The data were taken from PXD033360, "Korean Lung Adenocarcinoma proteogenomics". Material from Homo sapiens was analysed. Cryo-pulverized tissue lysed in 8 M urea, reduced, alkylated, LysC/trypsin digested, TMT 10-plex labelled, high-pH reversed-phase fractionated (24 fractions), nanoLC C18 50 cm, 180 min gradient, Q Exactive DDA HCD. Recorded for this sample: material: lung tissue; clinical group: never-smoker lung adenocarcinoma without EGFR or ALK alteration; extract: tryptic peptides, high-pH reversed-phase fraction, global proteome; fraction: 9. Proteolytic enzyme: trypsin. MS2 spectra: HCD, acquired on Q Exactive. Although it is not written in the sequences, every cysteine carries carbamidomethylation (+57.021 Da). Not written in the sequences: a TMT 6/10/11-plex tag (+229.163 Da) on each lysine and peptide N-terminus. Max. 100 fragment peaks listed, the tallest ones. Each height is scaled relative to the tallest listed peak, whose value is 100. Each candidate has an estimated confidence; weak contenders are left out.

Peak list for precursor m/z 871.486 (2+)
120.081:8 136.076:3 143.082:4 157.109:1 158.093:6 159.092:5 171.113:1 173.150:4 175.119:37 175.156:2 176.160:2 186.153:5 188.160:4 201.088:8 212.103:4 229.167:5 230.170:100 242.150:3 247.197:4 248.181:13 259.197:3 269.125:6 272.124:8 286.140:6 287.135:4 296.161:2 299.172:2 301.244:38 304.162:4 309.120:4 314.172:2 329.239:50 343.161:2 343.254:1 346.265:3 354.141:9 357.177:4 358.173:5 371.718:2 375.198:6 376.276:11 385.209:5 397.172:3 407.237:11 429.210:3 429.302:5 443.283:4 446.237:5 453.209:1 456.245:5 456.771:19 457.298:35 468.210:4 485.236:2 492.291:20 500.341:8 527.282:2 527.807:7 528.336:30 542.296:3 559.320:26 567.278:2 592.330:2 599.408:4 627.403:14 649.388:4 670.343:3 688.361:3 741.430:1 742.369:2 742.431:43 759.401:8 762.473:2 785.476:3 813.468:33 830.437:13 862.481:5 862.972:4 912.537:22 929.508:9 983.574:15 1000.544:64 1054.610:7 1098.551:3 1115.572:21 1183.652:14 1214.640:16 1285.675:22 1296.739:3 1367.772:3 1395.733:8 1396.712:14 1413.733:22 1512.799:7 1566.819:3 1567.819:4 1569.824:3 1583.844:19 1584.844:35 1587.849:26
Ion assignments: y(1) +R at 175.119, y(2) +E at 304.162, y(3) +A at 375.198, y(4) +A at 446.237, y(5) +L at 559.320, y(6) +E at 688.361, y(7) +A at 759.401, y(8) +A at 830.437, y(9) +V at 929.508, y(10) +A at 1000.544, y(11) +D at 1115.572, y(12) +V at 1214.640, y(13) +A at 1285.675, y(14) +Q at 1413.733, b(1) +V at 329.239, b(2) +Q at 457.298, b(3) +A at 528.336, b(4) +V at 627.403, b(5) +D at 742.431, b(6) +A at 813.468, b(7) +V at 912.537, b(8) +A at 983.574, b(9) +A at 1054.610, b(10) +E at 1183.652, b(11) +L at 1296.739, b(12) +A at 1367.772, y(1)-H2O at 157.109, y(1)-NH3 at 158.093, y(2)-NH3 at 287.135, y(3)-NH3 at 358.173, y(4)-NH3 at 429.210, y(5)-NH3 at 542.296, y(7)-NH3 at 742.369, y(11)-NH3 at 1098.551, y(14)-H2O at 1395.733, y(14)-NH3 at 1396.712, a(1) at 301.244, a(2) at 429.302, a(3) at 500.341, a(4) at 599.408, a(6) at 785.476, prec-H2O 2+ at 862.481, prec-NH3 2+ at 862.972, internal-AA at 143.082, internal-AV at 171.113, internal-AE at 201.088, internal-AVA at 242.150, internal-AAE at 272.124, internal-AVD at 286.140, internal-AEL-H2O at 296.161, internal-QAV at 299.172, internal-AEL at 314.172, internal-AVDA at 357.177, internal-VDAV at 385.209, intact tag at 230.170
Peptide: VQAVDAVAAELAAER
Match confidence: 99%
Alternatives: n/a
Modified residues: only the fixed ones | Theoretical neutral mass: 1740.9573 Da | Intensity explained: 73% | Cleavages seen: 14 of 14 | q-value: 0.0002 | Order taken from the database: none